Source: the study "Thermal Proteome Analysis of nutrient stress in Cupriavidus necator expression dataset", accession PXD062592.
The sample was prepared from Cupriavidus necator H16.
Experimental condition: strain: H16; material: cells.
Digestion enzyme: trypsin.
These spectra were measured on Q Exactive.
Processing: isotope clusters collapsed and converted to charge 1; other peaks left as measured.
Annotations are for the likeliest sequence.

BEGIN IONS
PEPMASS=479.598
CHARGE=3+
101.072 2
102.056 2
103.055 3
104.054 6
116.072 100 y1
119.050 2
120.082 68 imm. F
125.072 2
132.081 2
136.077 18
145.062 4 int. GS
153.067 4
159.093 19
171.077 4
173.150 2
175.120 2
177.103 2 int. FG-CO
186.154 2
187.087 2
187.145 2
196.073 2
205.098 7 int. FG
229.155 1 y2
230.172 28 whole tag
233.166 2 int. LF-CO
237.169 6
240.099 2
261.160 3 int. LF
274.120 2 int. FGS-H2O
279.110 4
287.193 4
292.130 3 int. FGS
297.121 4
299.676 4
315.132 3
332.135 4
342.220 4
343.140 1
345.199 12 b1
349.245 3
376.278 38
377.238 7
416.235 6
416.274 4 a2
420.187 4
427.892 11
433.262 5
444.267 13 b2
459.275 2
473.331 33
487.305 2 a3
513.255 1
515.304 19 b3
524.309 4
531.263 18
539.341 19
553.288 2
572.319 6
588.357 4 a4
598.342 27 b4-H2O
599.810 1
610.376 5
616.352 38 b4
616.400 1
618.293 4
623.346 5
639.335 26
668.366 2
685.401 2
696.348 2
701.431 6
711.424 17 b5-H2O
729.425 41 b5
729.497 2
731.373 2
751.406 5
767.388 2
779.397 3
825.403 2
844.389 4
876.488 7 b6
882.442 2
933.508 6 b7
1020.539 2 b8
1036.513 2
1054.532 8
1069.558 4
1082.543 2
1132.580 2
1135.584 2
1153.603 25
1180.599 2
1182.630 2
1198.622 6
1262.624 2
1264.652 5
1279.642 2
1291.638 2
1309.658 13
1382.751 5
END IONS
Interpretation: (+229.16)-DVATLFGSSTIP (almost certain, 99%)
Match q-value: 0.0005; Protein: Beta protein (H16_A0011, Q0KFQ8); Residues: 400-411; Taxon: Cupriavidus necator